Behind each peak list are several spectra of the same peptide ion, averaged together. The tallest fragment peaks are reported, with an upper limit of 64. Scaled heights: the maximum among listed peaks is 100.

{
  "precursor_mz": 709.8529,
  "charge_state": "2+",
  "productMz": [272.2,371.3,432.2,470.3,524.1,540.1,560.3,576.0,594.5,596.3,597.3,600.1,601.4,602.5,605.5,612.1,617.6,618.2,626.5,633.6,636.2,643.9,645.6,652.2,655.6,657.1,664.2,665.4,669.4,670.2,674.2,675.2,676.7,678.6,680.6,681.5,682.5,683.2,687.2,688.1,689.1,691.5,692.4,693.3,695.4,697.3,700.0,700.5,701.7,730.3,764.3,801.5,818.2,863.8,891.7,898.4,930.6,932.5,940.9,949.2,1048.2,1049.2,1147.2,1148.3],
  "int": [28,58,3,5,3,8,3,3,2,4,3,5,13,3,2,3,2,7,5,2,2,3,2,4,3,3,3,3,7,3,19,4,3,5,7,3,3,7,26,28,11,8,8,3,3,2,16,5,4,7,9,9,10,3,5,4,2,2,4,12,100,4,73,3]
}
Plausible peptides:
  Q(pyro)YETLAEMVVPR 99%
PTMs: cyclisation to pyroglutamate on Q1; Share of listed intensity explained: 56%; Source protein: V-type proton ATPase subunit C 1 (Atp6v1c1, Q5FVI6); Protein positions: 200-211; Taxon: Rattus norvegicus; Residues whose order the peaks leave open: Q1-L5, P11-R12
Annotation:
* 272.2 = y2
* 371.3 = y3
* 470.3 = y4
* 601.4 = y5
* 730.3 = y6
* 801.5 = y7
* 618.2 = b5
* 818.2 = b7
* 949.2 = b8
* 1048.2 = b9
* 1147.2 = b10
* 600.1 = b5-H2O
* 602.5 = y5 13C
* 1049.2 = b9 13C
* 1148.3 = b10 13C

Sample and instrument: The sample was sourced from Rattus norvegicus. The experiment used CID for fragmentation. Fragments were measured at unit resolution, so match them within 0.5 m/z.